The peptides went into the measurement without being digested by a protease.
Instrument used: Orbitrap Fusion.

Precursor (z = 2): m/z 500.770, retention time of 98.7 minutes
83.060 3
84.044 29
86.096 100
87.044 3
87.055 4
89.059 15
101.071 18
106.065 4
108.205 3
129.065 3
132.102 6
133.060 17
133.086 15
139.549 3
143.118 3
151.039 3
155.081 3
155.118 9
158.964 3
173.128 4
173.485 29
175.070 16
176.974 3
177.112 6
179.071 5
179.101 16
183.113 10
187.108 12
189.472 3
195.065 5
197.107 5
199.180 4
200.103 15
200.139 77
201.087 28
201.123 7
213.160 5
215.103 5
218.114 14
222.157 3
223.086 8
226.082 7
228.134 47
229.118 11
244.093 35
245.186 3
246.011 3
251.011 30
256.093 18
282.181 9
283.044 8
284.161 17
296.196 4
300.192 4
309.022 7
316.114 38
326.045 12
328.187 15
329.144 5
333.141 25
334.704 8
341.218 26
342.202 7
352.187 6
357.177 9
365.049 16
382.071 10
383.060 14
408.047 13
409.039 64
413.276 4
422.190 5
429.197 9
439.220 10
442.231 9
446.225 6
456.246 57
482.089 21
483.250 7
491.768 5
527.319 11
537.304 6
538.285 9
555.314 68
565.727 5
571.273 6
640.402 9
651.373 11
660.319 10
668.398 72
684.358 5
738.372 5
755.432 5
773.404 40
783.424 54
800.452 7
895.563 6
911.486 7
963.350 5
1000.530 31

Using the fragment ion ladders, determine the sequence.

With a charge of 2+, the precursor at m/z 500.770 amounts to 999.525 Da as a neutral molecule.

Reading from the C-terminal end, the y series starts at water plus a proton (19.018):
y2 218.114: +199.096 = a gap that may be A + Q (this step gives no order)
y3 333.141: +115.027 = D
y4 446.225: +113.084 = L/I
y6 660.319: +214.094 = a gap that may be D + V (this step gives no order)
y7 773.404: +113.085 = L/I
The gap from the last y ion to the whole peptide (MH+) is 227.13, which corresponds to a gap that may be A + R, or L/I + N, or Q + V (this step gives no order)

Reading the b ions from the N-terminus, with a proton (1.007) as the start:
b2 228.134: +227.127 = a gap that may be A + R, or L/I + N, or Q + V (this step gives no order)
b3 341.218: +113.084 = L/I
b4 456.246: +115.028 = D
b5 555.314: +99.068 = V
b6 668.398: +113.084 = L/I
b7 783.424: +115.026 = D
b8 911.486: +128.062 = Q
Difference between MH+ less water and the last b ion: 71.04 = A

Sequence with mass gaps: {227.127}LDVLDQA. L is written for L/I.

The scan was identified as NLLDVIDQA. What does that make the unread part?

NL weighs 227.127, for the gap of 227.127.
Calculated mass 999.524 Da; observed 999.525 Da.

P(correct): 99%
Fragment annotation: y2+ 218.114, y3+ 333.141, y4+ 446.225, y6+ 660.319, y7+ 773.404, b2+ 228.134, b3+ 341.218, b4+ 456.246, b5+ 555.314, b6+ 668.398, b7+ 783.424, b8+ 911.486, y2-H2O+ 200.103, y2-NH3+ 201.087, y3-NH3+ 316.114, y4-NH3+ 429.197, b4-NH3+ 439.220, b5-H2O+ 537.304, b5-NH3+ 538.285, b6-NH3+ 651.373, a1+ 87.055, a2+ 200.139, a5+ 527.319, a6+ 640.402, a7+ 755.432, p-H2O++ 491.768, p+ 1000.530, int DV-CO 187.108, int LD-CO 201.123, int VI 213.160, int DV 215.103, int LD 229.118, int DQ 244.093, int LDV 328.187, int LLD 342.202, int IDQ 357.177, imm Q-NH3 84.044, imm L/I 86.096, imm Q 101.071